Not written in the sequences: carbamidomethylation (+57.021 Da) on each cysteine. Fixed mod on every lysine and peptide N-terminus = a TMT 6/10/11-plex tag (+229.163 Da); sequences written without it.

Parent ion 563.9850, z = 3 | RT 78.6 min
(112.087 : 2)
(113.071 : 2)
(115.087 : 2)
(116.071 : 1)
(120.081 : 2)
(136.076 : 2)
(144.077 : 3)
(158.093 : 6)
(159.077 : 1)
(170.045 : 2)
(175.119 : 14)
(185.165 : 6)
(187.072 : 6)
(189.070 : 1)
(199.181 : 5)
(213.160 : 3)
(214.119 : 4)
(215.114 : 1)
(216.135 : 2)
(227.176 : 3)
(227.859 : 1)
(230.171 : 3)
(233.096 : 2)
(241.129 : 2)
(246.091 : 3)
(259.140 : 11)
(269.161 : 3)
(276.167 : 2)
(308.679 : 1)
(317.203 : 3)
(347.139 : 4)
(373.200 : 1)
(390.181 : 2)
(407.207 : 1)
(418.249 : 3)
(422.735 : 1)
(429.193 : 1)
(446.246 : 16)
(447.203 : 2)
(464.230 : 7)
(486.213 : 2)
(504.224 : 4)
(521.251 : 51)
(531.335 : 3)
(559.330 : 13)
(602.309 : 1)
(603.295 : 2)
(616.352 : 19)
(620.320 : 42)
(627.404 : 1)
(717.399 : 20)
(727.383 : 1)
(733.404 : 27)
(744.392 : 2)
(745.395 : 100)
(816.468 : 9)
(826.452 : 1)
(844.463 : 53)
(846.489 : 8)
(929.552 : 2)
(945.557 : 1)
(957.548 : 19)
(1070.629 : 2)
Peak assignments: y1 +R = 175.119, y2 +T = 276.167, y3 +M = 407.207, y4 +G = 464.230, y5 +G = 521.251, y6 +V = 620.320, y7 +L = 733.404, y8 +L = 846.489, y9 +V = 945.557, b1 +S = 317.203, b2 +E = 446.246, b3 +I = 559.330, b4 +G = 616.352, b5 +E = 745.395, b6 +V = 844.463, b7 +L = 957.548, b8 +L = 1070.629, y1-NH3 = 158.093, y2-NH3 = 259.140, y3-NH3 = 390.181, y4-NH3 = 447.203, y5-NH3 = 504.224, y6-H2O = 602.309, y6-NH3 = 603.295, b5-H2O = 727.383, b6-H2O = 826.452, a2 = 418.249, a3 = 531.335, a5 = 717.399, a6 = 816.468, a7 = 929.552, internal GE-CO = 159.077, internal VL-CO = 185.165, internal GE = 187.072, internal GM = 189.070, internal LL-CO = 199.181, internal VL = 213.160, internal VGG = 214.119, internal LL = 227.176, internal MT = 233.096, internal GGM = 246.091, internal GGMT = 347.139, imm R-NH3 = 112.087, whole tag = 230.171
Sequence: SEIGEVLLVGGMTR
P(correct): 99%
Other contenders: none in contention
Formula: C70[13C]4H129N18[15N]O23S | Backbone bonds with an ion: 13 of 13 | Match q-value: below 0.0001 | Species: Drosophila melanogaster | Neutral mass: 1688.933 Da | Residues the ladder does not order: none

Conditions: Biological source: Drosophila melanogaster. Recorded for this sample: extract: iPOND streptavidin pull-down of EdU-labelled nascent chromatin; multiplexed conditions: EdU pulse and thymidine chase replicates. For digestion, trypsin was used. Peptide fragmentation: HCD.